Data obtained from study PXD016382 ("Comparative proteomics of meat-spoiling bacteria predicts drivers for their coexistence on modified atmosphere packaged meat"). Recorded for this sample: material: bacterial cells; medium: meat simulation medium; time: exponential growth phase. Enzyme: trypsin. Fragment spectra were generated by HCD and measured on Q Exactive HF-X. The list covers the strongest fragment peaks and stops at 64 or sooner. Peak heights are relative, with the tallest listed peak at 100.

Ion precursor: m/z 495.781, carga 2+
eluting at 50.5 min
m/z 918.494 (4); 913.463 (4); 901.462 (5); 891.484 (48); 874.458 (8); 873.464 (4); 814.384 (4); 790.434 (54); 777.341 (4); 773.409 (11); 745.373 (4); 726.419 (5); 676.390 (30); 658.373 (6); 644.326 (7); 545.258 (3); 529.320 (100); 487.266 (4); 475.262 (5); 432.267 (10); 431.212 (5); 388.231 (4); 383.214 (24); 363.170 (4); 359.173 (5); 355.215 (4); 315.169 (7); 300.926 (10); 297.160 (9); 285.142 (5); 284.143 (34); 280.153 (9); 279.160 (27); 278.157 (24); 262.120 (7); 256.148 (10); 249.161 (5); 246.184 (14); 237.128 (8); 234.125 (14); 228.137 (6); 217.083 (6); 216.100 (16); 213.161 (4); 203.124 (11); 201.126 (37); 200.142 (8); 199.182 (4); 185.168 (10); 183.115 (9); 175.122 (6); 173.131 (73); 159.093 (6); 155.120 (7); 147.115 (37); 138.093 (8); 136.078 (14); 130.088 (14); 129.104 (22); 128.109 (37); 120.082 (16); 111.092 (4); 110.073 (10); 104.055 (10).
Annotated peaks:
* 147.12 = y1
* 246.18 = y2
* 432.27 = y3
* 529.32 = y4
* 676.39 = y5
* 790.43 = y6
* 891.48 = y7
* 201.13 = b2
* 315.17 = b3
* 745.37 = b6
* 129.10 = y1-H2O
* 130.09 = y1-NH3
* 773.41 = y6-NH3
* 874.46 = y7-NH3
* 183.12 = b2-H2O
* 297.16 = b3-H2O
* 173.13 = a2
* 487.27 = precursor-NH3²⁺
* 216.10 = internal-TN
* 234.13 = internal-NF-CO
* 256.15 = internal-PW-CO
* 262.12 = internal-NF
* 284.14 = internal-PW
* 363.17 = internal-TNF
* 383.21 = internal-PWV
* 431.21 = internal-FPW
* 545.26 = internal-NFPW
* 120.08 = imm(F)
* 159.09 = imm(W)
Rank 1: VTNFPWVK
Match confidence: 0.99
Next best: none
Modified residues: none | Molecular formula: C49H71N11O11 | Theoretical neutral mass: 989.5335 Da | Order not fixed by the main ion series: none